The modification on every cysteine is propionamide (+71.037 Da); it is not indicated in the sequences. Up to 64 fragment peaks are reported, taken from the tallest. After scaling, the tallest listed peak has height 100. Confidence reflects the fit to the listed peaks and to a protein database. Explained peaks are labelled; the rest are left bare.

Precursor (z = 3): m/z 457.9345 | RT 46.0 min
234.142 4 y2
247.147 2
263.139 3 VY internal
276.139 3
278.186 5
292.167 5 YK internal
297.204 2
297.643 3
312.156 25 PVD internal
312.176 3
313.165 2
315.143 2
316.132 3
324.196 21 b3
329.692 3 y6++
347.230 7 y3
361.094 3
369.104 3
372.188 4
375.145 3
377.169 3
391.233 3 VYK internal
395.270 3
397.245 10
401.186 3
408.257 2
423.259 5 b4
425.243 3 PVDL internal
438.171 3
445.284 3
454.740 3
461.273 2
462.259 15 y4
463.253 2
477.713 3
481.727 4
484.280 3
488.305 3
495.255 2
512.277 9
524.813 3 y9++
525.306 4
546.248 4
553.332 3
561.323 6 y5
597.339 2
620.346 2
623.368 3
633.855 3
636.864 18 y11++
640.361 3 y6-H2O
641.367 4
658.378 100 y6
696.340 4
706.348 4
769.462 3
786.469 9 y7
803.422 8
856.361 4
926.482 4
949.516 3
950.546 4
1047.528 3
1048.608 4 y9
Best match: VQ[-17.0265]IVYKPVDLSK
Match confidence: moderate
Precursor neutral mass: 1370.782 Da

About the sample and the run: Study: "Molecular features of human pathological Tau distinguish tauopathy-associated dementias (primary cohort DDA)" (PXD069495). The analysed material came from Homo sapiens. Cleaved with trypsin. Recorded on timsTOF Pro.